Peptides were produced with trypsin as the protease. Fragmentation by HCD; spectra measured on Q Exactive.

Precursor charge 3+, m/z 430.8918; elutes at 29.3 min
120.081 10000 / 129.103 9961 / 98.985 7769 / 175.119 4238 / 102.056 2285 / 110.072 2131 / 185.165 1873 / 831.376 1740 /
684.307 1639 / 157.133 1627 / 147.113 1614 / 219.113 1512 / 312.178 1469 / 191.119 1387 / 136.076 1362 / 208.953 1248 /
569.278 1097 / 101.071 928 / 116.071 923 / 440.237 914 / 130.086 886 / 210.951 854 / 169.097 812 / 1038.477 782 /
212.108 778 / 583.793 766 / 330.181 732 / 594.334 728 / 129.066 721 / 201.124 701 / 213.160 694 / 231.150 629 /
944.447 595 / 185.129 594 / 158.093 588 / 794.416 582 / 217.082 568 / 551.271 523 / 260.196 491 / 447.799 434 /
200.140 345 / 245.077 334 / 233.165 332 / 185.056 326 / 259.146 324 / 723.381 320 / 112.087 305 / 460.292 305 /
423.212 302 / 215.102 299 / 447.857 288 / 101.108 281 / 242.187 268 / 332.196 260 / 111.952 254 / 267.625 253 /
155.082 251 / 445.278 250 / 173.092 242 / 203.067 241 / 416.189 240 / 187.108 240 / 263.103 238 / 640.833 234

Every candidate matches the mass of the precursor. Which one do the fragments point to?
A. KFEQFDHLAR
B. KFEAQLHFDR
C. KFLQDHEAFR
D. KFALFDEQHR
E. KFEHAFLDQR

D (KFALFDEQHR). Series b and y, matched ions: 1 for A, 2 for B, 1 for C, 8 for D and 1 for E.

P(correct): 99%
Peaks accounted for:
175.119	y1
312.178	y2
440.237	y3
569.278	y4
684.307	y5
831.376	y6
416.189	y6^2
460.292	b4
158.093	y1-NH3
423.212	y3-NH3
212.108	y3-NH3^2
551.271	y4-H2O
259.146	b2-NH3
330.181	b3-NH3
101.108	a1
332.196	internal FAL
101.071	immonium Q
102.056	immonium E
110.072	immonium H
112.087	immonium R-NH3
120.081	immonium F